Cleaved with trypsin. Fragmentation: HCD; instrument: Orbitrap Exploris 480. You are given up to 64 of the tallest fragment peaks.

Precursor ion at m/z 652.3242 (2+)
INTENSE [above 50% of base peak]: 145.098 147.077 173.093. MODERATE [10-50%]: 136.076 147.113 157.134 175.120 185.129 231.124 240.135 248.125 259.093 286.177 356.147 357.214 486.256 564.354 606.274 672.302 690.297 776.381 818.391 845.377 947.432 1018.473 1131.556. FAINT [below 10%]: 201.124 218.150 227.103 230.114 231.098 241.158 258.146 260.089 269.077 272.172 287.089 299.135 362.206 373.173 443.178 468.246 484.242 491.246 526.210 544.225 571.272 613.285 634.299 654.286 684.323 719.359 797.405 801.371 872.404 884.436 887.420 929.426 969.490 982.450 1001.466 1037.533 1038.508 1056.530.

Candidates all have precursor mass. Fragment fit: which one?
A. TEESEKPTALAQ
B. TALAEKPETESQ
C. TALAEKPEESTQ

(C)
Ion types: b and y; matched: 3 for A, 10 for B and 13 for C.

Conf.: 99%
Identified fragments: 147.077 (y1+), 173.093 (b2+), 145.098 (a2+), 1018.473 (y9+), 690.297 (y6+), 286.177 (b3+), 248.125 (y2+), 818.391 (y7+), 1131.556 (y10+), 356.147 (internal-PEE), 947.432 (y8+), 185.129 (internal-AL), 157.134 (internal-AL-CO), 240.135 (internal-EK-H2O), 357.214 (b4+), 259.093 (internal-EE), 486.256 (b5+), 443.178 (internal-PEES), 227.103 (internal-PE), 231.098 (y2-NH3+), 258.146 (internal-EK), 1056.530 (b10+), 544.225 (internal-PEEST), 484.242 (internal-EKPE), 230.114 (y2-H2O+), 1038.508 (b10-H2O+), 969.490 (b9+), 929.426 (y8-H2O+), 801.371 (y7-NH3+), 468.246 (b5-H2O+)